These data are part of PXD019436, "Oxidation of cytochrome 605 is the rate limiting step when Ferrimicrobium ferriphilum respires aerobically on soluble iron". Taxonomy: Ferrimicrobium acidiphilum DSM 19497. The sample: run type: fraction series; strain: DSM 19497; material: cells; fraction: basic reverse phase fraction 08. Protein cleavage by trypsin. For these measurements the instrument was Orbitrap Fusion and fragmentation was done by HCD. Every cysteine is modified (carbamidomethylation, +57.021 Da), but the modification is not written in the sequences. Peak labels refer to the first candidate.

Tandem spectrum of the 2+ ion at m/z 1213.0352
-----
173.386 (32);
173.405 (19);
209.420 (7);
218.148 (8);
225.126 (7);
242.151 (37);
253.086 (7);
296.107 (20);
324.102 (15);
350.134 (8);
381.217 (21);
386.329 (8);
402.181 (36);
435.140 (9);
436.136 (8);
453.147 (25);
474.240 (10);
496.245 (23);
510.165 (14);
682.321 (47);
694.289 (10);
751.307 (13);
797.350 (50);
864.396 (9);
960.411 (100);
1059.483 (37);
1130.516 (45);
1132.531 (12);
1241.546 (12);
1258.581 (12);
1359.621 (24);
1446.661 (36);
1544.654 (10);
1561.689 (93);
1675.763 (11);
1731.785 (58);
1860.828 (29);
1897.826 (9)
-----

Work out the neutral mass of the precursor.
(m/z − 1.00728) × 2 = 2424.056 Da.

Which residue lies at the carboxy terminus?
It is lysine (K).

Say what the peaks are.
218.148 → y2
381.217 → y3
496.245 → y4
682.321 → y5
797.350 → y6
960.411 → y7
1059.483 → y8
1130.516 → y9
1258.581 → y10
1359.621 → y11
1446.661 → y12
1561.689 → y13
1731.785 → y15
1860.828 → y16
242.151 → b2
402.181 → b3
694.289 → b5
751.307 → b6
864.396 → b7
1241.546 → y10-NH3
1544.654 → y13-NH3
225.126 → b2-NH3
296.107 → internal-CY-CO
324.102 → internal-CY
350.134 → internal-YEG
453.147 → internal-CYE
510.165 → internal-CYEG

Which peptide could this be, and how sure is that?
LQCYEGIDSTQAVYDWDYAK
Conf.: secure, 99%

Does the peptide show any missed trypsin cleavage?
Zero.

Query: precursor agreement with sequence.
The mass error is -0.9 ppm, as the calculated m/z is 1213.0363.